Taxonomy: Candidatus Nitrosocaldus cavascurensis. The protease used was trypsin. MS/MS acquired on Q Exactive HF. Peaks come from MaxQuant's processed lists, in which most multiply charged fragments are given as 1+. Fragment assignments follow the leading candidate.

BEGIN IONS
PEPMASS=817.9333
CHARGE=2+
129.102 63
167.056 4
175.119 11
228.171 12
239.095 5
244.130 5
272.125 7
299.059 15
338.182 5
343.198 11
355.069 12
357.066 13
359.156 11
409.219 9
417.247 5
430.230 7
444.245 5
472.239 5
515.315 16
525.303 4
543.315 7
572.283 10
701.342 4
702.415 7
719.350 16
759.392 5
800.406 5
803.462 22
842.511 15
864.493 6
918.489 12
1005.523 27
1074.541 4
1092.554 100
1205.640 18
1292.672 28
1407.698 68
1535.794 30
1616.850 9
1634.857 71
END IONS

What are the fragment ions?
175.12	y1
417.25	y3
702.42	y6
803.46	y7
918.49	y8
1005.52	y9
1092.55	y10
1205.64	y11
1292.67	y12
1407.70	y13
1535.79	y14
228.17	b2
343.20	b3
430.23	b4
543.32	b5
1074.54	y10-H2O
759.39	y14-H2O^2
525.30	b5-H2O
515.32	a5
1634.86	prec
244.13	internal KD
444.25	internal KDSI

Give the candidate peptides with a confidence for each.
VKDSISSDTSVVIER
ID confidence: 99%

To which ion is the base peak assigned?
mz=1092.554; ion=y10; description=the last 10 residues (SSDTSVVIER), charge 1+